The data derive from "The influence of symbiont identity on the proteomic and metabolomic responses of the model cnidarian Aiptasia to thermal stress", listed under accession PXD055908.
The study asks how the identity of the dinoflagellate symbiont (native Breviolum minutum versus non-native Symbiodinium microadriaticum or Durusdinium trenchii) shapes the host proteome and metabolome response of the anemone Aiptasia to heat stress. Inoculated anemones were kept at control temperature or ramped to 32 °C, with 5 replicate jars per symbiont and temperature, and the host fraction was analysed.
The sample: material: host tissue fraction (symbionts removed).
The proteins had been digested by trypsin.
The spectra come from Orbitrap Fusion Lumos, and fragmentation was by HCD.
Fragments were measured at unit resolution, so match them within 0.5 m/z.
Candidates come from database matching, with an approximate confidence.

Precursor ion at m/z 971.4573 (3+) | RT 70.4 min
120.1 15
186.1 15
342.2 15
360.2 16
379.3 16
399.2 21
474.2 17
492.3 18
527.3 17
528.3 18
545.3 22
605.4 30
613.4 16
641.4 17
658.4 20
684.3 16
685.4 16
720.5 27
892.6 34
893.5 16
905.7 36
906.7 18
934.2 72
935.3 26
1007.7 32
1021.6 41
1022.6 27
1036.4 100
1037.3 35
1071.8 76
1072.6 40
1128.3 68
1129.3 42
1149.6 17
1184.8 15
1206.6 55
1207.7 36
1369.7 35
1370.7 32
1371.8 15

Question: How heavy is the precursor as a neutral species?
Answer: 2911.350 Da, the result of (m/z minus 1.00728) times 3.

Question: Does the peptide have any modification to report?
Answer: No, none to report.

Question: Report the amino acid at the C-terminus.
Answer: Arginine, R.

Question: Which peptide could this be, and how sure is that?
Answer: ANDDEILAGFGPDEVYGKEGDDILFGR
How sure: confident, 99%
Competing matches: none in contention

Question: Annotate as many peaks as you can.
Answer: 120.1 [imm(F)], 186.1 [b2+], 379.3 [y3+], 399.2 [b4-NH3+], 492.3 [y4+], 527.3 [b5-H2O+], 528.3 [b5-NH3+], 545.3 [b5+], 605.4 [y5+], 641.4 [b6-NH3+], 658.4 [b6+], 720.5 [y6+], 892.6 [y8+], 893.5 [y8+ isotope], 905.7 [y16++], 934.2 [y17++], 1007.7 [y18++], 1021.6 [y9+], 1022.6 [y9+ isotope], 1036.4 [y19++], 1071.8 [y20++], 1128.3 [y21++], 1149.6 [y10+], 1184.8 [y22++], 1206.6 [y11+], 1207.7 [y11+ isotope], 1369.7 [y12+], 1370.7 [y12+ isotope]

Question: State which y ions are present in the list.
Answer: y3, y4, y5, y6, y8, y9, y10, y11, y12, y16, y17, y18, y19, y20, y21 and y22.